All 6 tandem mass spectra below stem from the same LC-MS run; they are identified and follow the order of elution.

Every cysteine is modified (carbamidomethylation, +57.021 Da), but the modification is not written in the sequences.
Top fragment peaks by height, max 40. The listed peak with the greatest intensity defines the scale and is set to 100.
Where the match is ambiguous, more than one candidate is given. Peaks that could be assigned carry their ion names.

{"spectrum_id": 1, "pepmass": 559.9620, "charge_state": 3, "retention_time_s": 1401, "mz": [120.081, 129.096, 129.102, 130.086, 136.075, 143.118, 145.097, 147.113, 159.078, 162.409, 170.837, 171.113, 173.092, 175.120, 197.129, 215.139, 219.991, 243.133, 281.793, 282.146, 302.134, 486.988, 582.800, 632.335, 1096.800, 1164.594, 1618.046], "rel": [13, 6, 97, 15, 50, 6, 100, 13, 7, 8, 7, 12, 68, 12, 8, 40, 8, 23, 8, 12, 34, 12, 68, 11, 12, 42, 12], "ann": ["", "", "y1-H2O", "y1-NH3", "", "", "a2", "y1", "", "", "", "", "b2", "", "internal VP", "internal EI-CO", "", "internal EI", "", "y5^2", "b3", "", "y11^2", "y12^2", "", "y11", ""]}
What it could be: {"TAEIVPTTSSKVDMAK": "strong"}
Organism: Salmo salar

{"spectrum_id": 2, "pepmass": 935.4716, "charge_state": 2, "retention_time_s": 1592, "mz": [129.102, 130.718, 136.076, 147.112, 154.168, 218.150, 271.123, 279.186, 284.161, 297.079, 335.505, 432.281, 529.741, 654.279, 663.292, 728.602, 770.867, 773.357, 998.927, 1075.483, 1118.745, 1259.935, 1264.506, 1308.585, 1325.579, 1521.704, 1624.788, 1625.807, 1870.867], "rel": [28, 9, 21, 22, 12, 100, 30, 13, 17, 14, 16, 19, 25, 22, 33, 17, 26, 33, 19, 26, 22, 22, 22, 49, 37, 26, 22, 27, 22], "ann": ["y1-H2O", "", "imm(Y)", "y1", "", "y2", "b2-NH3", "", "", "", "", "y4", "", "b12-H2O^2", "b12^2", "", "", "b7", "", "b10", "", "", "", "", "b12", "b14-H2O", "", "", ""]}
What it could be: {"MRPTATDTNSYSITIAK": "strong"}

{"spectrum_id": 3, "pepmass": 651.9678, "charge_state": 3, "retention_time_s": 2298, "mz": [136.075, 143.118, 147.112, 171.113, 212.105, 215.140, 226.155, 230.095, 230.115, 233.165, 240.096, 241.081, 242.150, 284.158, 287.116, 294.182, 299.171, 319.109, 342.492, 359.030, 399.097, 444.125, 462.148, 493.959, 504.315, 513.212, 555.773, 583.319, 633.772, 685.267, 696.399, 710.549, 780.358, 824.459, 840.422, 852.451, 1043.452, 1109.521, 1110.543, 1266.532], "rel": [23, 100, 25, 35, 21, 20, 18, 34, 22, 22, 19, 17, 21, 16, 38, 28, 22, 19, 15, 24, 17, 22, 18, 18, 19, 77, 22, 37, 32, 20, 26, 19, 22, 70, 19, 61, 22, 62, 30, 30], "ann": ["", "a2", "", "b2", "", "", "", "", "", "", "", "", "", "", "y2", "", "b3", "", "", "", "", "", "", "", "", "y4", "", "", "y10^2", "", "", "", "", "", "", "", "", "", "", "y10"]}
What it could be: {"AVQEFITCLQNHPEHM": "strong"}

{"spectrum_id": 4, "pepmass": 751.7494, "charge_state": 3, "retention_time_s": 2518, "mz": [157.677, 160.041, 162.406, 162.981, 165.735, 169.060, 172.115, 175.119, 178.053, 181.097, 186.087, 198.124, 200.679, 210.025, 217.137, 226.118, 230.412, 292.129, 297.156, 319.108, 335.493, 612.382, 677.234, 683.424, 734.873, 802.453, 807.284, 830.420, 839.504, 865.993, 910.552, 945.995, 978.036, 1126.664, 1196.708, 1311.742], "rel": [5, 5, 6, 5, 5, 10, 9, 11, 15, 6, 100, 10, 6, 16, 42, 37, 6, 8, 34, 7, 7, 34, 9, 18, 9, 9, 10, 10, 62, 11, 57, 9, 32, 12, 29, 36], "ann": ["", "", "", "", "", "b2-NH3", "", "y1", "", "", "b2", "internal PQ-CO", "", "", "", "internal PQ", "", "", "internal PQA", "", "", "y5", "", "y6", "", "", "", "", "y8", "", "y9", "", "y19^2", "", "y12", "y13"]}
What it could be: {"ANIPQAFTVDASKAGVAPLQVR": "strong"}
Organism: Salmo salar

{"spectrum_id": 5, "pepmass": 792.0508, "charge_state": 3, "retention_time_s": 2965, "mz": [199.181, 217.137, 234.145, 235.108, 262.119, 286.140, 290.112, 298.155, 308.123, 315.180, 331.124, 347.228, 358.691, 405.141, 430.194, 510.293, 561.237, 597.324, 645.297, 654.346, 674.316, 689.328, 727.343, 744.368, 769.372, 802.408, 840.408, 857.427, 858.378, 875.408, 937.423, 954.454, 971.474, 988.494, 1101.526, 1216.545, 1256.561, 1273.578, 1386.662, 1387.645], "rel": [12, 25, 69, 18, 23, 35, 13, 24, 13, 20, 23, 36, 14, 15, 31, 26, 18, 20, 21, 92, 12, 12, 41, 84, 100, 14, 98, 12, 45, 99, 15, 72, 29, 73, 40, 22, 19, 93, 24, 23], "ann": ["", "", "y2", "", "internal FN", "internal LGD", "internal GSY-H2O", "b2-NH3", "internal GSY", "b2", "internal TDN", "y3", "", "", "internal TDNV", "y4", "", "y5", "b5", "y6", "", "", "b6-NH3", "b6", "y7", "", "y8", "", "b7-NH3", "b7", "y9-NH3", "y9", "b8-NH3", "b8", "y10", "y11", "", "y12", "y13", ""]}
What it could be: {"WKTDNVMILGDFNADGSYLSK": "very strong"}

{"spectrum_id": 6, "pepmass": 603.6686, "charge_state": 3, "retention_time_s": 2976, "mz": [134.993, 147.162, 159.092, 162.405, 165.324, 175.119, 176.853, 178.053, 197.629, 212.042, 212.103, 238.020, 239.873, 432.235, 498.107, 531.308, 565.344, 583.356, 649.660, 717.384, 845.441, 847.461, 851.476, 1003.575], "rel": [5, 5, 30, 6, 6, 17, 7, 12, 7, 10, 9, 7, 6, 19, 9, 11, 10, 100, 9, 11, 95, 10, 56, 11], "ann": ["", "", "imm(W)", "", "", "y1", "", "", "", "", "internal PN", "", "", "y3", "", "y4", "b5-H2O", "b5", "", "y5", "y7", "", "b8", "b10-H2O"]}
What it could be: {"RVVLDPNGIGAWVAWR": "strong"}

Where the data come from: Sampled organism(s): Salmo salar. The study tested how diets with graded levels of black soldier fly larvae meal or paste, replacing part of the protein of a fishmeal and plant protein control diet, affect gut health, immune response and the skin mucus proteome of pre-smolt Atlantic salmon. Seven diets (two controls, three larvae meal levels, two larvae paste levels) were fed to triplicate tanks for seven weeks, and skin mucus from three fish per diet was analysed by label-free proteomics. Recorded for this sample: material: skin mucus; time: 7 weeks of feeding. Digestion of the proteins employed trypsin. Fragmentation: HCD; instrument: Q Exactive.